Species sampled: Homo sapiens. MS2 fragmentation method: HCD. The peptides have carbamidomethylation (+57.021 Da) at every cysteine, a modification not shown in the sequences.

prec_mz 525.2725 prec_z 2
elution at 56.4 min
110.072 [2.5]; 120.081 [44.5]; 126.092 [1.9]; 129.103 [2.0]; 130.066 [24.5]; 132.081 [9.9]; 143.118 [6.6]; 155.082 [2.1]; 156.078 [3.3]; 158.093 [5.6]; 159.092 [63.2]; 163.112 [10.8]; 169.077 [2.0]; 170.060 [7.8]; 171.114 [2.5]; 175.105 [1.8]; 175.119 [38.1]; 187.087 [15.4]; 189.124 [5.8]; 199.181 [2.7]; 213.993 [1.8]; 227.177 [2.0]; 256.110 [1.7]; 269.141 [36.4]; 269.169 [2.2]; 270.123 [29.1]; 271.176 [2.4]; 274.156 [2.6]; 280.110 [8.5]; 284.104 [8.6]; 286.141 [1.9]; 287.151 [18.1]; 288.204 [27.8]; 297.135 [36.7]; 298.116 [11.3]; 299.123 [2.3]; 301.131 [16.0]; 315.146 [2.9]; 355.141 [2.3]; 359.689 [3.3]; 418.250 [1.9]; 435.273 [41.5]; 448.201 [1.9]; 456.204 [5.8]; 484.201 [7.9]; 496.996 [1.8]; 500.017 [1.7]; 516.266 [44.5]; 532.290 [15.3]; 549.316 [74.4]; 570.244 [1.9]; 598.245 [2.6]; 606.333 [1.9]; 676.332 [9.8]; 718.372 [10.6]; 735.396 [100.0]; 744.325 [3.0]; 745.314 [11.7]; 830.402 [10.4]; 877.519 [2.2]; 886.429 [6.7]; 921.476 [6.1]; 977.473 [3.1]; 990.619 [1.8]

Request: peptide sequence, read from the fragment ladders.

The precursor appears at m/z 525.2725 with charge 2+; its neutral mass is 1048.530 Da.

From a start of water plus a proton (19.018), the y ions read from the C-terminal end:
y1 175.119: +156.101 = R
y2 288.204: +113.085 = L/I
y3 435.273: +147.069 = F
y4 549.316: +114.043 = N
y5 735.396: +186.080 = W
y6 921.476: +186.080 = W
The whole peptide (MH+) lies 128.06 above the last y ion, matching Q

Answer: the peptide is QWWNFLR, with calculated mass 1048.524 Da. These steps cannot tell L from I.

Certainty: 0.99
Ions assigned:
m/z 120.081: imm(F)
m/z 158.093: y1-NH3
m/z 159.092: imm(W)
m/z 175.119: y1
m/z 271.176: y2-NH3
m/z 287.151: a2
m/z 288.204: y2
m/z 297.135: b2-H2O
m/z 298.116: b2-NH3
m/z 301.131: int WN
m/z 315.146: b2
m/z 359.689: y5-NH3++
m/z 418.250: y3-NH3
m/z 435.273: y3
m/z 448.201: int WNF
m/z 484.201: b3-NH3
m/z 516.266: prec-H2O++
m/z 532.290: y4-NH3
m/z 549.316: y4
m/z 598.245: b4-NH3
m/z 718.372: y5-NH3
m/z 735.396: y5
m/z 744.325: b5-H2O
m/z 745.314: b5-NH3
m/z 921.476: y6